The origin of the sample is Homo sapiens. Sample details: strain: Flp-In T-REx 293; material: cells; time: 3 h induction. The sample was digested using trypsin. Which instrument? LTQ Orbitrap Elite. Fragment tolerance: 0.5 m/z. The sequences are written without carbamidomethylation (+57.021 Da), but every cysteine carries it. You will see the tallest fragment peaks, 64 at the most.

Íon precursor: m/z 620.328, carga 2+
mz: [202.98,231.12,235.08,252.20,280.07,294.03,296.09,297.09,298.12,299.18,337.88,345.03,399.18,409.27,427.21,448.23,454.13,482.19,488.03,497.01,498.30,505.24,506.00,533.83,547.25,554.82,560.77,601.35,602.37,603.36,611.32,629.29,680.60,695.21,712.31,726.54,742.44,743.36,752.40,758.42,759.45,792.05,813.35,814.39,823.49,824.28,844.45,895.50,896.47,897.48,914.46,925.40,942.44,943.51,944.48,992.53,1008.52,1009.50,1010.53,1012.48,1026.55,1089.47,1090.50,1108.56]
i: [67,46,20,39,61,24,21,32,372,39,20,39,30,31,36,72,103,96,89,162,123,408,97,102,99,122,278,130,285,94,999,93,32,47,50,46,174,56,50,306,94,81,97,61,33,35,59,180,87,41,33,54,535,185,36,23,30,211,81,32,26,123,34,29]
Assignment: MVNHFIAEFK(+4.03)
Reliability: 99%
Elemental formula: C58H82[2H]4N14O14S; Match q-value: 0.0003; Protein: Heat shock cognate 71 kDa protein (HSPA8, P11142); Residues: 237-246; Species: Homo sapiens; Residues the ladder does not order: none
What each peak is: {"b2": 231.12, "y2": 298.12, "b3": 345.03, "y3-H2O": 409.27, "y3": 427.21, "y7²⁺": 448.23, "a4": 454.13, "b4": 482.19, "y4": 498.30, "y8²⁺": 505.24, "y9²⁺": 554.82, "b5": 629.29, "b6": 742.44, "b6 13C": 743.36, "y6": 758.42, "y6 13C": 759.45, "b7": 813.35, "b7 13C": 814.39, "y7": 895.50, "y7 13C": 896.47, "a8": 914.46, "b8-NH3": 925.40, "b8": 942.44, "b8 13C": 943.51, "y8-NH3": 992.53, "y8": 1009.50, "y8 13C": 1010.53, "b9": 1089.47, "y9": 1108.56}